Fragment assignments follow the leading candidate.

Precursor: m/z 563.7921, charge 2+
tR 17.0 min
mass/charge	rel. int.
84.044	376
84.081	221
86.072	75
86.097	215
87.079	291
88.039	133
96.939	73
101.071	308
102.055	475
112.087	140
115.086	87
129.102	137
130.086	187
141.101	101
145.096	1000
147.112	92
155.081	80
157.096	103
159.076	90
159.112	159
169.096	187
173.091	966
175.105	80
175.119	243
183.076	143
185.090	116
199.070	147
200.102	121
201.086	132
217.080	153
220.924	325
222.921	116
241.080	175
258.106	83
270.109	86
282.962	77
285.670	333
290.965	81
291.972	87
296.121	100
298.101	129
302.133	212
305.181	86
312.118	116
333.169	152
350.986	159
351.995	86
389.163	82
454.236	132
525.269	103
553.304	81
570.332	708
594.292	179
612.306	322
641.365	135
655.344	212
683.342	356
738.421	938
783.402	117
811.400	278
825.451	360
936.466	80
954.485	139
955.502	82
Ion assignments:
| m/z | ion |
|---|---|
| 175.119 | y1 +R |
| 570.332 | y6 |
| 285.670 | y6++ |
| 641.365 | y7 +A |
| 738.421 | y8 +P |
| 825.451 | y9 +S |
| 954.485 | y10 +E |
| 173.091 | b2 +TA |
| 302.133 | b3 +E |
| 389.163 | b4 +S |
| 553.304 | y6-NH3 |
| 155.081 | b2-H2O |
| 145.096 | a2 |
| 200.102 | int(GAA) |
| 84.044 | imm(E-H2O) |
| 102.055 | imm(E) |
| 112.087 | imm(R-NH3) |
Suggested sequence: TAESPAPGAAVR
Confidence in the match: firm
Modifications: none
Calculated monoisotopic mass: 1125.5778 Da
Precursor error: -7.3 ppm
Share of listed intensity explained: 48%
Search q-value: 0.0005
Protein match: Putative RND efflux system, membrane fusion protein (NITMOv2_0021, A0A0K2G6B4)
Taxon: Nitrospira moscoviensis
Measured neutral mass: 1125.570 Da

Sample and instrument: Sample source (organism): Nitrospira moscoviensis. Recorded for this sample: run type: fraction series; strain: M-1; genome: NZ_CP011801.1; material: cells; medium: NOB mineral salts medium with nitrite; setting: membrane bioreactor, steady state; extract: soluble protein fraction, high pH reversed-phase fractionated; fraction: high pH fraction 1. The peptides come from proteins digested with trypsin. Instrument used: Q Exactive.